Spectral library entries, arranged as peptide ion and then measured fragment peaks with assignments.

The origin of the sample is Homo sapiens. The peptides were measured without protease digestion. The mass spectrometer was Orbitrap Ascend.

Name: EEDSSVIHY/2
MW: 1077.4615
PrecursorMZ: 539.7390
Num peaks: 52
110.0716 8 imm H
120.0811 7
121.2585 3
127.0869 5
129.1026 16
130.0510 5
136.0759 40 imm Y
143.1180 4
163.9640 5
165.0548 22
169.1339 20
169.8451 4
182.0814 39 y1
185.1650 7
195.1136 5
200.1393 22
201.1237 6
203.0669 4
207.3126 5
213.0874 5
217.1375 40
228.1346 6
231.0990 9 a2
241.0832 8 b2-H2O
245.1324 9
251.1504 6
276.6752 5
319.1409 25 y2
331.1453 4
356.1086 9 b3-H2O
373.2046 5
426.2542 7
432.2241 10 y3
517.3115 7
530.2684 7
531.3024 22
610.3234 9
618.3253 12 y5
705.3549 23 y6
717.3250 11
723.4060 10
735.3295 6
751.0659 5
767.2817 8
784.3105 14
820.3877 12 y7
834.3958 46
851.5031 21
907.4286 8
965.4429 17
966.4591 12
1078.6288 100
Conf.: 0.99

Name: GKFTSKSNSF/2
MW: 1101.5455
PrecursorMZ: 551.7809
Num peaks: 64
120.0809 7 imm F
129.1023 40
136.0759 4
139.0869 1
141.1022 2
166.0864 3 y1
169.0974 4 b2-NH3
182.0814 2
186.1240 26 b2
202.0826 1 SN internal
207.1132 1
221.0845 2
221.1290 1
231.1496 1
233.1496 1
235.1081 1 y2-H2O
253.1181 4 y2
304.1658 2
315.1817 6 b3-H2O
317.1819 1 TSK internal
333.1926 9 b3
399.2003 1
417.2103 1 b4-NH3
431.2619 4
434.2399 4 b4
464.2506 2 KFTS internal
477.2399 1
485.7154 2
486.7627 1
520.2677 1
534.2657 3
542.2697 2
542.7805 6 precursor-H2O++
582.2894 3 y5
605.2906 1
649.3662 2 b6
652.2979 1 y6-NH3
665.3265 2
669.3199 13 y6
716.3893 1
734.3481 2
752.3596 5 y7-H2O
753.3483 3 y7-NH3
770.2837 1
770.3685 31 y7
809.4202 1
832.4199 1
850.4418 2 b8
881.4103 1
882.4036 1
885.4792 2
899.4160 8
917.4375 53 y8
919.4589 3 b9-H2O
937.4757 9 b9
948.5277 2
954.4655 6
973.5388 2
989.4990 5
1045.5299 2 y9
1058.5693 5
1065.5389 2
1085.5286 11
1102.5535 100 precursor
Conf.: 0.99

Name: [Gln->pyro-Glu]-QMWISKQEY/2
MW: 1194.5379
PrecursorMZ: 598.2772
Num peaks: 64
111.0442 11
113.0598 6
119.0493 5
120.0809 19
129.1026 9
133.0860 100
135.0349 5
136.0759 49 imm Y
137.0598 9
145.0970 14
155.0704 21
159.0919 44 imm W
165.0548 18
173.0927 8
175.0967 5
177.1123 33
182.0813 36 y1
184.0737 6
187.0865 18
195.1228 28
199.0969 13
216.1349 7
221.1387 7
233.1645 17
239.1493 39
243.1233 20
261.1331 11
261.1596 11
265.1514 6
272.1766 8
283.1748 29
287.1492 24
293.1139 9 y2-H2O
320.1613 6
327.2016 29
331.1749 24
338.1717 12
344.1949 19 SKQ internal
345.1452 6
362.2084 14
371.2277 14
375.2022 27
401.1648 6 a3
415.2319 8
415.2598 6
419.2278 16
421.1723 9 y3-H2O
429.1600 35 b3
439.1817 5 y3
463.2548 12
468.7276 5 y7-NH3++
473.2370 5 SKQE internal
514.2484 5 a4
542.2443 7 b4
567.2785 11 y4
580.3142 8
586.3218 5
629.2756 5 b5
654.3094 47 y5
767.3960 11 y6
885.4265 6 b7
901.5234 7
1014.4733 16 b8
1021.3251 5
Conf.: 0.99